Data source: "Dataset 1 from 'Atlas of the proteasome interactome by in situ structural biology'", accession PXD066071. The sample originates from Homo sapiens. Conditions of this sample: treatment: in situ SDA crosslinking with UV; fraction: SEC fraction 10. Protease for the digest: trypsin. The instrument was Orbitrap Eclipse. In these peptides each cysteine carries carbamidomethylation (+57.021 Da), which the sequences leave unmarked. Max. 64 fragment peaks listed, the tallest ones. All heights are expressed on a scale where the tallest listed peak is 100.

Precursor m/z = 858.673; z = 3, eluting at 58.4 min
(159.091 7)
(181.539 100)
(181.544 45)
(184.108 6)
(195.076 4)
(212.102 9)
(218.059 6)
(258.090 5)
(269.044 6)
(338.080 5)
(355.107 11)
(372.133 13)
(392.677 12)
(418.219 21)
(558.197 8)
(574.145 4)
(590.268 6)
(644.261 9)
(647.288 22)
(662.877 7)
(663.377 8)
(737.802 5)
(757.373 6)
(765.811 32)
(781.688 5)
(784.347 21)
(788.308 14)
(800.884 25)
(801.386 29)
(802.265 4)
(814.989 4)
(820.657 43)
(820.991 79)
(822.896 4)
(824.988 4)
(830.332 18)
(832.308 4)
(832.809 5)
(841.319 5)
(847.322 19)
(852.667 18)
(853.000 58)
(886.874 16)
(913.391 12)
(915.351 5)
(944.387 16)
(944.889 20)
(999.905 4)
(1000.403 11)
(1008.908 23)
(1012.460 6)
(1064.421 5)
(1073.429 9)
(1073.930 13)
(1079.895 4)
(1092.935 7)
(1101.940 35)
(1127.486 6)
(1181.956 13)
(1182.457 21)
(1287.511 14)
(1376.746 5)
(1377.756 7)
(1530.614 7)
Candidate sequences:
- NPCGEEDLEGWCDVEHGGDGWR | 99%
Elemental formula: C106H148N32O40S2 | Calculated monoisotopic mass: 2572.9972 Da | Cleavages seen: 17 of 21 | Measured neutral mass: 2572.997 Da | Order not fixed by the main ion series: G10-W11, G18-D19, G20-R22
Peaks accounted for:
- 418.219: y3
- 590.268: y5
- 647.288: y6
- 784.347: y7
- 392.677: y7²⁺
- 913.391: y8
- 1012.460: y9
- 1127.486: y10
- 644.261: y11²⁺
- 1530.614: y13
- 765.811: y13²⁺
- 830.332: y14²⁺
- 886.874: y15²⁺
- 944.387: y16²⁺
- 1008.908: y17²⁺
- 1073.429: y18²⁺
- 1101.940: y19²⁺
- 1181.956: y20²⁺
- 788.308: y20³⁺
- 820.657: y21³⁺
- 212.102: b2
- 372.133: b3
- 558.197: b5
- 802.265: b7
- 915.351: b8
- 999.905: y17-H2O²⁺
- 1000.403: y17-NH3²⁺
- 1064.421: y18-H2O²⁺
- 1092.935: y19-H2O²⁺
- 195.076: b2-NH3
- 355.107: b3-NH3
- 184.108: a2
- 852.667: prec-H2O³⁺
- 853.000: prec-NH3³⁺
- 1287.511: prec²⁺
- 218.059: int CG
- 258.090: int PC
- 159.091: imm. W
- 820.991: y21³⁺ isotope
- 944.889: y16²⁺ isotope
- 1073.930: y18²⁺ isotope
- 1182.457: y20²⁺ isotope